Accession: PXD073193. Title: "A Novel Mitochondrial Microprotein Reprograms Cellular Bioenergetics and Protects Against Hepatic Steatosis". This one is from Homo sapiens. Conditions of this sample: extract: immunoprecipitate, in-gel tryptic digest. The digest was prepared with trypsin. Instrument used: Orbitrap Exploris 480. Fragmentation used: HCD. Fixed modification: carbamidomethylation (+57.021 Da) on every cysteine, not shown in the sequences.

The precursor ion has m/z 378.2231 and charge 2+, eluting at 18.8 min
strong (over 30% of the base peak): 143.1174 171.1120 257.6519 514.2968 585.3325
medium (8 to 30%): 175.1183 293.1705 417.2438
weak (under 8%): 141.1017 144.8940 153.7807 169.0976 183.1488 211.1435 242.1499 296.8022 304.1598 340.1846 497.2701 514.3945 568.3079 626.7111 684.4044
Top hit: AVAPIER
Confidence: 99%
Elemental formula: C33H58N10O10; Calculated mass: 754.4337 Da; Matched intensity: 97%; Cleavages seen: 6 of 6
Fragment annotation:
m/z 141.1017: internal-AP-CO
m/z 143.1174: a_2
m/z 169.0976: internal-AP
m/z 171.1120: b_2
m/z 175.1183: y_1
m/z 183.1488: internal-PI-CO
m/z 211.1435: internal-PI
m/z 242.1499: b_3
m/z 257.6519: y_4²⁺
m/z 293.1705: y_5²⁺
m/z 304.1598: y_2
m/z 340.1846: internal-PIE
m/z 417.2438: y_3
m/z 497.2701: y_4-NH3
m/z 514.2968: y_4
m/z 568.3079: y_5-NH3
m/z 585.3325: y_5
m/z 684.4044: y_6